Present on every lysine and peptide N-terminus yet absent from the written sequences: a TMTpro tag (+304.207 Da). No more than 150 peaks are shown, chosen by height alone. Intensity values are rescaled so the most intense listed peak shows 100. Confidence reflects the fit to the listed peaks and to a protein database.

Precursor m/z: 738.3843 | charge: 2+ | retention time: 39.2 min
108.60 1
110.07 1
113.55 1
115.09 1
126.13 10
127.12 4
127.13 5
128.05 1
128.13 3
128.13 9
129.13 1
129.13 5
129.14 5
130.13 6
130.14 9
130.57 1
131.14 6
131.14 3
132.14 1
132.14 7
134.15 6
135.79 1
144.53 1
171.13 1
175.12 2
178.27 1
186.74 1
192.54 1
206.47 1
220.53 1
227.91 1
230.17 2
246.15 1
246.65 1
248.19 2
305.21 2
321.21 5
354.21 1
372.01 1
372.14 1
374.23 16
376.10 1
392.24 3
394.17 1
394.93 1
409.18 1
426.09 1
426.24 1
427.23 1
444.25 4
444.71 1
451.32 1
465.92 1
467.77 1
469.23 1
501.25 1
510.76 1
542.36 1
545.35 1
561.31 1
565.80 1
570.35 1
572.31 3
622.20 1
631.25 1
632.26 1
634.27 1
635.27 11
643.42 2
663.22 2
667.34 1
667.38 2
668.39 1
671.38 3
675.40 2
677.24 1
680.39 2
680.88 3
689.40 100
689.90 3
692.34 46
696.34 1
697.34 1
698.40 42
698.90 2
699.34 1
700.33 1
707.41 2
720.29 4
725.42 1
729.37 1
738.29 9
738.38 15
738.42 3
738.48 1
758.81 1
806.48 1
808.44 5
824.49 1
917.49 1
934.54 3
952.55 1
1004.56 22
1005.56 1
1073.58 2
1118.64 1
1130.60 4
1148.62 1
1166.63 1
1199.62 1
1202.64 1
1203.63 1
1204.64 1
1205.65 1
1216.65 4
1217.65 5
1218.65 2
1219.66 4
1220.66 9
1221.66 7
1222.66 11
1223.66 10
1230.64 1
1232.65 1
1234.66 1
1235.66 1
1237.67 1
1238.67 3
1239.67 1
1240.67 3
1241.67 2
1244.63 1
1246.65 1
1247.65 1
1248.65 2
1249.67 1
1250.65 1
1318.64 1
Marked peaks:
m/z 175.12: y1+
m/z 246.15: y2+
m/z 444.25: y4+
m/z 572.31: y5+
m/z 671.38: y6+
m/z 808.44: y7+
m/z 1004.56: y9+
m/z 426.24: y4-H2O+
m/z 427.23: y4-NH3+
m/z 570.35: b3-H3PO4+
m/z 707.41: b4-H3PO4+
m/z 806.48: b5-H3PO4+
m/z 934.54: b6-H3PO4+
m/z 467.77: b6-H3PO4++
m/z 689.40: p-H3PO4++
m/z 729.37: p-H2O++
m/z 738.38: p++
m/z 561.31: int(PVHVQ)
m/z 110.07: immonium H
m/z 305.21: intact tag
m/z 126.13: tag reporter
m/z 127.12: tag reporter
m/z 127.13: tag reporter
m/z 128.13: tag reporter
m/z 128.13: tag reporter
m/z 129.13: tag reporter
m/z 129.13: tag reporter
m/z 129.14: tag reporter
m/z 130.13: tag reporter
m/z 130.14: tag reporter
m/z 131.14: tag reporter
m/z 131.14: tag reporter
m/z 132.14: tag reporter
m/z 132.14: tag reporter
m/z 134.15: tag reporter
m/z 689.90: p-H3PO4++ M+1
m/z 1005.56: y9+ M+1
Shortlist: {"S(ph)PVHVQPTAR": "confident, 99%"}
PTMs: phosphorylation on S1; Monoisotopic mass: 1474.7618 Da; Explained intensity: 47%; Bond coverage: 7 of 9; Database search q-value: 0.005; Order not shown by the fragments: P2-V3, P7-T8

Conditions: Proteins were digested with trypsin. For these spectra the fragmentation method was HCD.